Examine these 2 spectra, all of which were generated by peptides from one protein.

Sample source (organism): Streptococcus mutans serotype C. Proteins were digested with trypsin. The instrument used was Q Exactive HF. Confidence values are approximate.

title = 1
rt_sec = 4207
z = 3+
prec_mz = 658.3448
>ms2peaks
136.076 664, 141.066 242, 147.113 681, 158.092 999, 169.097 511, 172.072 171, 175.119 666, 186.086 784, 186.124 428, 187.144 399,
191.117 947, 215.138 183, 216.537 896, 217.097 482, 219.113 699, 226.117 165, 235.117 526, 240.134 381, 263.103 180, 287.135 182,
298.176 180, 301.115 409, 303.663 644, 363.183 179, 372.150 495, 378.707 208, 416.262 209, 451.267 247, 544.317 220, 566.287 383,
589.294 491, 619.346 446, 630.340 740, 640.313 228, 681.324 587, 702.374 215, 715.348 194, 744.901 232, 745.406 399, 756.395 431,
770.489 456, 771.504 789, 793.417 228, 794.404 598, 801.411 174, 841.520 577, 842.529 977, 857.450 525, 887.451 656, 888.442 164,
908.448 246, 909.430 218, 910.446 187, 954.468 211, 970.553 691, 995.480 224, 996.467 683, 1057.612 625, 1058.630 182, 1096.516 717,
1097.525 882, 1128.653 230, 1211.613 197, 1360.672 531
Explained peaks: 147.11 (y1 +K), 619.35 (y5), 756.40 (y6 +H), 378.71 (y6 2+), 857.45 (y7 +T), 970.55 (y8 +L), 1360.67 (y11 +FNE), 744.90 (y12 2+ +K), 186.09 (b2 +NA), 301.12 (b3 +D), 372.15 (b4 +A), 158.09 (a2), 745.41 (y12 2+ isotope)
Suggested sequence: NADAIKFNELTHMEVLK
P(correct): 0.99
Probable co-eluting peptide: VSASQAILQGLAR, 2+, precursor 657.38. Ions: 175.12 (y1), 416.26 (y4), 544.32 (y5), 770.49 (y7), 841.52 (y8)

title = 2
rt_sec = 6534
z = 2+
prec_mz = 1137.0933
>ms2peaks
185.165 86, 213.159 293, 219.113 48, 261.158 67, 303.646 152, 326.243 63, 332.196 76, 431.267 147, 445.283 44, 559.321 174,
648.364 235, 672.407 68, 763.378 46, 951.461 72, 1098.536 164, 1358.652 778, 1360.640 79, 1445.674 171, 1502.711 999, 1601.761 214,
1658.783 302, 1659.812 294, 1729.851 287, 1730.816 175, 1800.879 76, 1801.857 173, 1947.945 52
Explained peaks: 648.36 (y6), 951.46 (y9 +STD), 1098.54 (y10 +F), 1358.65 (y12 +PY), 1445.67 (y13 +S), 1502.71 (y14 +G), 1601.76 (y15 +V), 1658.78 (y16 +G), 1729.85 (y17 +A), 1800.88 (y18 +A), 1947.95 (y19 +F), 213.16 (b2 +IV), 326.24 (b3 +I), 672.41 (b7), 185.17 (a2), 219.11 (int. FA), 261.16 (int. IF), 332.20 (int. IFA), 431.27 (int. VIFA)
Suggested sequence: IVIFAAGVGSPYFSTDTTSALR
P(correct): 0.99

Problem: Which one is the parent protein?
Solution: Uridylate kinase (pyrH, Q8DSY1).

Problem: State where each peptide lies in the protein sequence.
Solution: IVIFAAGVGSPYFSTDTTSALR (128-149), NADAIKFNELTHMEVLK (176-192).

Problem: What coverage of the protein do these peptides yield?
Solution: The sequence coverage is 39 of 245 residues, equal to 16%.